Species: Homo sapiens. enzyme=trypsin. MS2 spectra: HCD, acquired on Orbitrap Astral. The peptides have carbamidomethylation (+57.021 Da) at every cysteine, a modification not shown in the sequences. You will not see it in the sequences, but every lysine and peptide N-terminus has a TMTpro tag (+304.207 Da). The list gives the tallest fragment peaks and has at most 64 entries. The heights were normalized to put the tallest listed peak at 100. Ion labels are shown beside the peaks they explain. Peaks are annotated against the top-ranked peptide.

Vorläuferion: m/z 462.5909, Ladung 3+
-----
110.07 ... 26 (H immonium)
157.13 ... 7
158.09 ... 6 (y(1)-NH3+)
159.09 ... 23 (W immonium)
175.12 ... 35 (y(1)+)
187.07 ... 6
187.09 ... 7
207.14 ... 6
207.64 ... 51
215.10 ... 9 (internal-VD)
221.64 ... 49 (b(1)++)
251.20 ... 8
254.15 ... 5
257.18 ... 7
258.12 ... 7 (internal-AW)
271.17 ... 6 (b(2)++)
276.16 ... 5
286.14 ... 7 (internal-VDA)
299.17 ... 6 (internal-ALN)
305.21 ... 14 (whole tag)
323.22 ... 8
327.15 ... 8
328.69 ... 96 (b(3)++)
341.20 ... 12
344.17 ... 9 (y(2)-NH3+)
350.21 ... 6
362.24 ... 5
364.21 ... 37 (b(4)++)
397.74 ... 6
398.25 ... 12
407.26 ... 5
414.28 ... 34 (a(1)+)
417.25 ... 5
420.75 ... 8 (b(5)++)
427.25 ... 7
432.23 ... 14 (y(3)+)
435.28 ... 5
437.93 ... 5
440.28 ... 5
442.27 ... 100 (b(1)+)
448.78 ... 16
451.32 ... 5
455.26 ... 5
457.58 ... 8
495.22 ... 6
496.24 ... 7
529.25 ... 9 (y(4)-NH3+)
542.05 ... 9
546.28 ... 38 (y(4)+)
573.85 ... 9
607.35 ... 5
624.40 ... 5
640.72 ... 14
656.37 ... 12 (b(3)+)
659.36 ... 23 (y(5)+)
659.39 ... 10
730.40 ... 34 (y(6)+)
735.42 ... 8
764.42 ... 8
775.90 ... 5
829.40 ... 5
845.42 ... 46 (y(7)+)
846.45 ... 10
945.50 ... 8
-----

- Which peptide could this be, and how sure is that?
  1. HVDALNAWR (prob. 0.99)

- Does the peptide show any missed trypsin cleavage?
  Count: 0.

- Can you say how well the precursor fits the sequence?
  The calculated m/z comes out at 462.5918, for an error of -2.0 ppm.

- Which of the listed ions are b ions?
  b1, b2, b3, b4 and b5.

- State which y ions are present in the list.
  y1, y3, y4, y5, y6 and y7.